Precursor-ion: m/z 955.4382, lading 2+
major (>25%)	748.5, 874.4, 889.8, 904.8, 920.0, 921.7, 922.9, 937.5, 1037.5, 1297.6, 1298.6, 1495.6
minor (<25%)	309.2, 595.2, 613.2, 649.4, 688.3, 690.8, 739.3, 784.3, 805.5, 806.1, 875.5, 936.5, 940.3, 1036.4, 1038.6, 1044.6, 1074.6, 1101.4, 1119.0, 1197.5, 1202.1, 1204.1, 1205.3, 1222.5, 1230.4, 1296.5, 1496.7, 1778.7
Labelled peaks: y(2) +QR[Label:13C(6)] = 309.2, y(5) +YTD = 688.3, y(6) +W = 874.4, y(7) +Y = 1037.5, y(9) +PY = 1297.6, y(9)++ = 649.4, y(11) +PT = 1495.6, y(11)++ = 748.5, y(12)++ +D = 806.1, b(6) = 613.2, b(9) +PYY = 1036.4, b(10) +W = 1222.5, y(11)-H2O++ = 739.3, b(6)-H2O = 595.2, y(6) M+1 = 875.5, y(7) M+1 = 1038.6, y(9) M+1 = 1298.6, y(11) M+1 = 1496.7
ID: EGIDPTPYYWYTDQR[Label:13C(6)] - 99%
Mods: a heavy SILAC label on R15
Chemical formula: C82[13C]6H118N20O28
Calculated monoisotopic mass: 1908.8626 Da
Precursor error: -0.4 ppm
Intensity explained: 52%
Backbone bonds with an ion: 7 of 14
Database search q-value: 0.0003
From protein: Asparagine--tRNA ligase, cytoplasmic (NARS1, O43776)
Position in protein: 492-506
Protein's organism: Homo sapiens
Observed mass: 1908.862 Da
Order not shown by the fragments: E1-I3, P5-T6, P7-Y8, Y11-D13, Q14-R15

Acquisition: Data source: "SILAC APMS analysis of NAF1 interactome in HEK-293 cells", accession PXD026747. The material is from Homo sapiens. Sample conditions: strain: Flp-In T-REx 293; material: cells; time: 3 h induction. Digestion: trypsin. The instrument in this experiment was LTQ Orbitrap Elite. The fragment scans are low resolution (about ±0.5 m/z).